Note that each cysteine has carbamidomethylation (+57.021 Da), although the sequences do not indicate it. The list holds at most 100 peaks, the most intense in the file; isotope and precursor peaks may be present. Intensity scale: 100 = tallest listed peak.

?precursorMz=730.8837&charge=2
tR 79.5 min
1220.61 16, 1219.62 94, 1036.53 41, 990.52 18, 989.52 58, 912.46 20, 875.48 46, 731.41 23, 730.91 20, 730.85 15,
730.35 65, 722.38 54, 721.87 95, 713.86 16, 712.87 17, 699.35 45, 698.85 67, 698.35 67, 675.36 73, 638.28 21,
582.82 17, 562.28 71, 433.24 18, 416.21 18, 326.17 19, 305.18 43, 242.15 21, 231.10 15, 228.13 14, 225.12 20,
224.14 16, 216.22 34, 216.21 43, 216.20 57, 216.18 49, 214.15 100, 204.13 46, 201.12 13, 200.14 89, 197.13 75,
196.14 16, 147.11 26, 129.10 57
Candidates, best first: {"QLTENSLLEQTGK": "99%"}
Mods: none
Formula: C61H105N17O24
Monoisotopic mass: 1459.7518 Da
Precursor error: +0.7 ppm
Matched intensity: 54%
Protein: Ketol-acid reductoisomerase (NADP(+)) (ilvC, B9LA88)
Position in protein: 307-319
Neutral mass: 1459.753 Da
Residues the ladder does not order: Q1-L2, T3-E4, S6-L7
Interpreted peaks: 147.11 (y1); 204.13 (y2); 305.18 (y3); 433.24 (y4); 562.28 (y5); 675.36 (y6); 875.48 (y8); 989.52 (y9); 1219.62 (y11); 242.15 (b2); 129.10 (y1-H2O); 416.21 (y4-NH3); 224.14 (b2-H2O); 225.12 (b2-NH3); 326.17 (b3-NH3); 214.15 (a2); 721.87 (precursor-H2O++); 201.12 (int SL); 231.10 (int TE); 722.38 (precursor-H2O++ M+1); 990.52 (y9 M+1); 1220.61 (y11 M+1)

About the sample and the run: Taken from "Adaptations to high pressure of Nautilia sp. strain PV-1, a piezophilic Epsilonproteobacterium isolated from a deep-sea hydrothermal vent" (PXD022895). The analysed material came from Nautilia sp. PV-1. Sample conditions: strain: PV-1; material: cells; genome: NZ_CP026530. Proteins were subjected to digestion with trypsin. For these measurements the instrument was Q Exactive HF.